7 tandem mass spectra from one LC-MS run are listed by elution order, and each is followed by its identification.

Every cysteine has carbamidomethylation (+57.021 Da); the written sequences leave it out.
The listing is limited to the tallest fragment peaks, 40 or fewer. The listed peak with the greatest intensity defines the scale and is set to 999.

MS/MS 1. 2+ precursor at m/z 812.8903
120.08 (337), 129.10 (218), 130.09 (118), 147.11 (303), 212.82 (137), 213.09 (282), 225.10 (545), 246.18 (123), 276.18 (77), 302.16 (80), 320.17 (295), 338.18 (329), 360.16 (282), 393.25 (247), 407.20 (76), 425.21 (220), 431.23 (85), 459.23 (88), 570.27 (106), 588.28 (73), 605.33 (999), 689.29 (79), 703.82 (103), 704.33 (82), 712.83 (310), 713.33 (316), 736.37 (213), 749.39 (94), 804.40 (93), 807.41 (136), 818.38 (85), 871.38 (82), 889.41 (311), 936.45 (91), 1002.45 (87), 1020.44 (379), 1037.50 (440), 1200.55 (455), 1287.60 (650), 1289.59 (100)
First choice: LSHSYTEAMPDFVK, probability 99%
Elemental formula: C73H109N17O23S
Order not fixed by the main ion series: L1-S2, P10-D11
Assignments:
m/z 605.33: y5
m/z 1287.60: y11
m/z 225.10: internal-SH
m/z 1200.55: y10
m/z 1037.50: y9
m/z 1020.44: b9
m/z 120.08: F immonium
m/z 338.18: b3
m/z 713.33: y12++ isotope
m/z 889.41: b8
m/z 712.83: y12++
m/z 147.11: y1
m/z 320.17: b3-H2O
m/z 213.09: internal-PD
m/z 360.16: internal-PDF
m/z 393.25: y3
m/z 425.21: b4
m/z 129.10: y1-H2O
m/z 736.37: y6
m/z 807.41: y7
m/z 246.18: y2
m/z 130.09: y1-NH3
m/z 570.27: b5-H2O
m/z 703.82: y12-H2O++
m/z 936.45: y8
m/z 459.23: internal-PDFV
m/z 1002.45: b9-H2O
m/z 818.38: b7
m/z 871.38: b8-H2O
m/z 407.20: b4-H2O
m/z 588.28: b5

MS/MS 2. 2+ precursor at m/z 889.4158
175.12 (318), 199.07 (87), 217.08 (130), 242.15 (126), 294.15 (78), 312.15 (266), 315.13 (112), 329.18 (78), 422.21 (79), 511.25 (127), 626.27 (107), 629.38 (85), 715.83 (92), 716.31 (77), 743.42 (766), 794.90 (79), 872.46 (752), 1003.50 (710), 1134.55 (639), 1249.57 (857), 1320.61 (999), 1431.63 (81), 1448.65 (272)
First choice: ESIQADMMEGGQNLVR, probability 99%
Elemental formula: C71H120N22O27S2
Order not fixed by the main ion series: E1-S2, Q12-V15
Assignments:
m/z 1320.61: y12
m/z 1249.57: y11
m/z 743.42: y7
m/z 872.46: y8
m/z 1003.50: y9
m/z 1134.55: y10
m/z 175.12: y1
m/z 1448.65: y13
m/z 312.15: b3-H2O
m/z 217.08: b2
m/z 511.25: b5-H2O
m/z 242.15: internal-IQ
m/z 315.13: internal-QAD
m/z 626.27: b6-H2O
m/z 715.83: y13-H2O++
m/z 199.07: b2-H2O
m/z 629.38: y5
m/z 1431.63: y13-NH3
m/z 329.18: internal-SIQ

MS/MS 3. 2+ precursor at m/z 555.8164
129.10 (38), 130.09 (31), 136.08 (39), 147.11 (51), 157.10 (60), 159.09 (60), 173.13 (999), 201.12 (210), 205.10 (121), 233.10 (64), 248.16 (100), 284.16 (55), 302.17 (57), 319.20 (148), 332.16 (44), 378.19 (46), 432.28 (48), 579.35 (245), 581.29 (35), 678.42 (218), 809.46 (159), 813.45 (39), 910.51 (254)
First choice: SLTMVFLATK, probability 99%
Elemental formula: C51H87N11O14S
Order not fixed by the main ion series: S1-L2
Assignments:
m/z 173.13: a2
m/z 910.51: y8
m/z 579.35: y5
m/z 678.42: y6
m/z 201.12: b2
m/z 809.46: y7
m/z 319.20: y3
m/z 205.10: internal-TM-CO
m/z 248.16: y2
m/z 233.10: internal-TM
m/z 302.17: b3
m/z 284.16: b3-H2O
m/z 147.11: y1
m/z 432.28: y4
m/z 378.19: internal-MVF
m/z 332.16: internal-TMV
m/z 129.10: y1-H2O
m/z 130.09: y1-NH3

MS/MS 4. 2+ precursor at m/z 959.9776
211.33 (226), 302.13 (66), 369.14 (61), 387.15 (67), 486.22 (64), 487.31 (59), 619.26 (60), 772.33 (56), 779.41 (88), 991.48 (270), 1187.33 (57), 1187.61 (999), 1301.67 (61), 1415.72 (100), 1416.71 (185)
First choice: DTTSVDLPVPDYEAALGR, probability 90%
Elemental formula: C83H131N21O31
Order not fixed by the main ion series: D1-V5, P8-V9, P10-D11, Y12-E13, A14-R18
Assignments:
m/z 1187.61: y11
m/z 991.48: y9
m/z 1415.72: y13
m/z 779.41: y7
m/z 387.15: b4-H2O
m/z 302.13: internal-SVD
m/z 486.22: b5-H2O
m/z 619.26: b6
m/z 487.31: y5

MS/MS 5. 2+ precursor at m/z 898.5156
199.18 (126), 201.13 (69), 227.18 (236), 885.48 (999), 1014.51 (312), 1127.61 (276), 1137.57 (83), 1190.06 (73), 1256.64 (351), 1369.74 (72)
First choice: LIVTLELEPGTLVNER, probability 90%
Elemental formula: C80H138N20O26
Order not fixed by the main ion series: V3-T4, P9-R16
Assignments:
m/z 885.48: y8
m/z 1256.64: y11
m/z 1014.51: y9
m/z 1127.61: y10
m/z 227.18: b2
m/z 199.18: a2
m/z 1369.74: y12

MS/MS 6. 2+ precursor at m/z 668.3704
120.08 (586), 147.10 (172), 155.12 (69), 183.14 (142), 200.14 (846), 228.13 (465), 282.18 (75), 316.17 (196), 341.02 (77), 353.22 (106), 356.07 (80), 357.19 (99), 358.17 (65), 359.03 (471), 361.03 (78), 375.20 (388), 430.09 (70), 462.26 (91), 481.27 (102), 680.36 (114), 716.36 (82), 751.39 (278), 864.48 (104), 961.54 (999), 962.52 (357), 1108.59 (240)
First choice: NLFPLAAFSEVK, probability 99%
Elemental formula: C64H98N14O17
Order not fixed by the main ion series: N1-L2, A7-F8, S9-K12
Assignments:
m/z 961.54: y9
m/z 200.14: a2
m/z 120.08: F immonium
m/z 228.13: b2
m/z 375.20: b3
m/z 751.39: y7
m/z 1108.59: y10
m/z 680.36: y6
m/z 353.22: internal-PLAA
m/z 864.48: y8
m/z 481.27: y9++
m/z 357.19: b3-H2O
m/z 462.26: y4
m/z 282.18: internal-PLA
m/z 358.17: b3-NH3

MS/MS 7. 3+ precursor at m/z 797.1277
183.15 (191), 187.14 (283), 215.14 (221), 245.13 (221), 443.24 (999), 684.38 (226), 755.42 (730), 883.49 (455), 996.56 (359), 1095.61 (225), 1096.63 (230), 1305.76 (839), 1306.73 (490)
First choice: TLAALEPFIQPLVLQAQLPGNR, probability 90%
Elemental formula: C110H181N29O30
Order not fixed by the main ion series: T1-L2, A3-Q10, P11-L12, L14-Q15, Q17-L18, P19-R22
Assignments:
m/z 443.24: y4
m/z 1305.76: y12
m/z 755.42: y7
m/z 996.56: y9
m/z 187.14: a2
m/z 684.38: y6
m/z 1095.61: y10
m/z 215.14: b2

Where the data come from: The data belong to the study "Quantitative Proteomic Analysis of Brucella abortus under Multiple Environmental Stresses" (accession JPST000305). Derived from Brucella abortus. The sample: strain: 104-M; material: cells. Digestion of the proteins employed trypsin. Acquisition was done on Q Exactive.